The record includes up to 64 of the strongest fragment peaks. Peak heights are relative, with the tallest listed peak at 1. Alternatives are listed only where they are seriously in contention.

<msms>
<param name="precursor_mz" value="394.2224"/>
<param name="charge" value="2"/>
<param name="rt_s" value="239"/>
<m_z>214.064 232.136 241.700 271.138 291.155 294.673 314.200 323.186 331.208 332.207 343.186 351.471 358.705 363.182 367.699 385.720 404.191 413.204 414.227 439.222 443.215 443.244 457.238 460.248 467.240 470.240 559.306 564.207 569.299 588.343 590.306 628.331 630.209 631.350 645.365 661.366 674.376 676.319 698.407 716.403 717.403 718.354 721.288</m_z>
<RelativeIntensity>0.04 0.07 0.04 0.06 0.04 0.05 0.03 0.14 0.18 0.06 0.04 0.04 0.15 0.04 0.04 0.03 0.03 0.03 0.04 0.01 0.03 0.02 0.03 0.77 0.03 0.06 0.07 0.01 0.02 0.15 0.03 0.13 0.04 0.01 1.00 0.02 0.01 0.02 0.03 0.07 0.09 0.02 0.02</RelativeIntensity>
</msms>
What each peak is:
| m/z | ion |
|---|---|
| 232.14 | y(2) |
| 294.67 | y(5)++ |
| 323.19 | y(6)++ |
| 331.21 | y(3) |
| 358.71 | y(7)++ |
| 439.22 | b(5)-H2O |
| 457.24 | b(5) |
| 460.25 | y(4) |
| 588.34 | y(5) |
| 628.33 | y(6)-NH3 |
| 645.37 | y(6) |
| 716.40 | y(7) |
Best candidate: AAGKEVGR
Conf.: 0.99
Chemical formula: C32H58N12O11 | Theoretical neutral mass: 786.4348 Da | Protein: Tapemeasure protein (22, Q9B099) | Observed mass: 786.430 Da | Residues the ladder does not order: G7-R8

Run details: The sample was obtained from Mycobacterium phage Bxb1. Recorded for this sample: material: purified phage particles; extract: SDS lysate, S-trap tryptic digest. Digestion of the proteins employed trypsin. The experiment used timsTOF Pro 2 as its mass spectrometer.